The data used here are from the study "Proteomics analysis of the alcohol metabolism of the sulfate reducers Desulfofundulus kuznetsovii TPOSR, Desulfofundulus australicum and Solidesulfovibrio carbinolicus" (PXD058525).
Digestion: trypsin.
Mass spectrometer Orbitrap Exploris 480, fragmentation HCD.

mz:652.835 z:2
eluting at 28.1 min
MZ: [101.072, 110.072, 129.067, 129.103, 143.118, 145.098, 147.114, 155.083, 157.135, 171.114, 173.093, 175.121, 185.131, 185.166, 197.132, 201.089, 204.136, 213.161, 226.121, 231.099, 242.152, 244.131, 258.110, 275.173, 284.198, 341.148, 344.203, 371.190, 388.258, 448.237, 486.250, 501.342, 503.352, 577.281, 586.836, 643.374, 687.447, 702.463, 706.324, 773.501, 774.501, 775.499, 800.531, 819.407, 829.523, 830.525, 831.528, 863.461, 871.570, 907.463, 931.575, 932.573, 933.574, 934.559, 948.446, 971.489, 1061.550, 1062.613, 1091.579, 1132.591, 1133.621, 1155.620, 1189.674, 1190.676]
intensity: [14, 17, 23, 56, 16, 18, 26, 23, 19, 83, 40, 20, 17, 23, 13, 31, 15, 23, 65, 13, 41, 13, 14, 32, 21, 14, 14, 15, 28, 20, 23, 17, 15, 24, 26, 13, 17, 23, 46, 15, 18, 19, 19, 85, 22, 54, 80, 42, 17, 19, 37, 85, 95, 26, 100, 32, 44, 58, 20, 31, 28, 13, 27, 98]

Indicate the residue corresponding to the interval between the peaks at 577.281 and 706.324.
For a gap of 129.043, the match is glutamate (E), with residue mass 129.043.

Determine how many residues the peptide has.
It contains 12 residues.

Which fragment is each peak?
  175.121 y1+ +R
  448.237 y4+ +AMA
  577.281 y5+ +E
  706.324 y6+ +E
  819.407 y7+ +L
  948.446 y8+ +E
  1061.550 y9+ +L
  173.093 b2+ +AT
  244.131 b3+ +A
  155.083 b2-H2O+
  226.121 b3-H2O+
  145.098 a2+

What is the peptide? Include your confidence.
ATALELEEAMAR
ID confidence: 99%
Likely interfering peptide: IIGRDAETDLALLKIEGK (3+, m/z 652.39): y1+ 147.114, y2+ 204.136, b3+ 284.198, y6+ 687.447, y7+ 800.531, y8+ 871.570, b9+ 971.489